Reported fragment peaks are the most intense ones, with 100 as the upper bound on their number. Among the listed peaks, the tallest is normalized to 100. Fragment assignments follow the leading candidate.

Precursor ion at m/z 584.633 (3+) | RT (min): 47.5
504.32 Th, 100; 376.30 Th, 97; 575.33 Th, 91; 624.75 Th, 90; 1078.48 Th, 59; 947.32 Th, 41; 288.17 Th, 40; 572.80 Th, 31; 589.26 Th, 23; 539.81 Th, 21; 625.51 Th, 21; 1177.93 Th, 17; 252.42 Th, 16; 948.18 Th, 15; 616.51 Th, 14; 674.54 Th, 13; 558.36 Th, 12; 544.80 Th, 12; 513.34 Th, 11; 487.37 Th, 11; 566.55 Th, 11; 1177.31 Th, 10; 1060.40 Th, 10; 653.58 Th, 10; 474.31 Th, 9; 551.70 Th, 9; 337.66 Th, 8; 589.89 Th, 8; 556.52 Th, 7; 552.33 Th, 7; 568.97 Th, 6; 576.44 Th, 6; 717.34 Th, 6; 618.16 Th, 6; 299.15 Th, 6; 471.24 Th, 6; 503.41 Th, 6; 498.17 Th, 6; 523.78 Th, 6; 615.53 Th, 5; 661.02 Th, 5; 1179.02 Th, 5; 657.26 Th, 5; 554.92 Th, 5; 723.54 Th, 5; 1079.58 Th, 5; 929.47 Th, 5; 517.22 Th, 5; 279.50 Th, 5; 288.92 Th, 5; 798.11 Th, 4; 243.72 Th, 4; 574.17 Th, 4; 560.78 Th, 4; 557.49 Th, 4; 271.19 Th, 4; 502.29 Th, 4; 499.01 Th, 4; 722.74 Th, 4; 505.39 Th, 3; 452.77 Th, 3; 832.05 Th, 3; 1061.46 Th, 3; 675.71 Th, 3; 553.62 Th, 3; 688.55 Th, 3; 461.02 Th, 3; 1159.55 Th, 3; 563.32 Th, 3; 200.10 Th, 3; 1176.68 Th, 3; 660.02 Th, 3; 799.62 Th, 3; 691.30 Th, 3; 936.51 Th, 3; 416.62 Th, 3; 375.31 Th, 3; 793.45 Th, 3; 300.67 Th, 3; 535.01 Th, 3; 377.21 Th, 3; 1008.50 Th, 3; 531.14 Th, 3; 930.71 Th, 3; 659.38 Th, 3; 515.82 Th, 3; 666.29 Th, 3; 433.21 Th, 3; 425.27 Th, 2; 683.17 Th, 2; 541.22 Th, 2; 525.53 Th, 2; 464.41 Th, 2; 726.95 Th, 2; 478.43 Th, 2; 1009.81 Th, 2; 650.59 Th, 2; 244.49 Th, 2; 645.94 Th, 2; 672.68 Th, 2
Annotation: 376.30 -> y1 +K(tmt); 504.32 -> y2 +Q; 575.33 -> y3 +A; 288.17 -> y3^2+; 674.54 -> y4 +V; 517.22 -> b4; 717.34 -> b6 +EA; 947.32 -> b8 +DD; 474.31 -> b8^2+; 1078.48 -> b9 +M; 539.81 -> b9^2+; 1177.31 -> b10 +V; 589.26 -> b10^2+; 624.75 -> b11^2+ +A; 487.37 -> y2-NH3; 558.36 -> y3-NH3; 544.80 -> y8-H2O^2+; 1060.40 -> b9-H2O; 377.21 -> y1 isotope; 505.39 -> y2 isotope; 576.44 -> y3 isotope; 675.71 -> y4 isotope; 948.18 -> b8 isotope; 1061.46 -> b9-H2O isotope; 1079.58 -> b9 isotope
Interpretation: QIFQEADDMVAQK(tmt), probability 0.99
Chemical formula: C73[13C]4H123N18[15N]O25S | Theoretical neutral mass: 1750.8763 Da | Cleavages seen: 7 of 12 | Taxon: Mus musculus | Measured neutral mass: 1750.877 Da | Residues the ladder does not order: Q1-Q4, E5-A6

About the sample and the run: Species in the dataset: Homo sapiens and Mus musculus. The study asks how the CTLH (GID) ubiquitin ligase complex, directed by YPEL5, eliminates RNA-regulatory proteins during late erythropoiesis. These runs are the 12 basic reversed-phase fractions of one TMT-multiplexed proteomics experiment on sorted blood reticulocytes, apparently comparing mice deficient in UBE2H or MAEA (CTLH pathway components) with controls. Recorded for this sample: material: sorted blood reticulocytes; method: TMT multiplexed, SPS-MS3 with FAIMS; fraction: BPRP fraction 06. The protease used was trypsin. Fragmented using CID. Fragment tolerance: 0.5 m/z.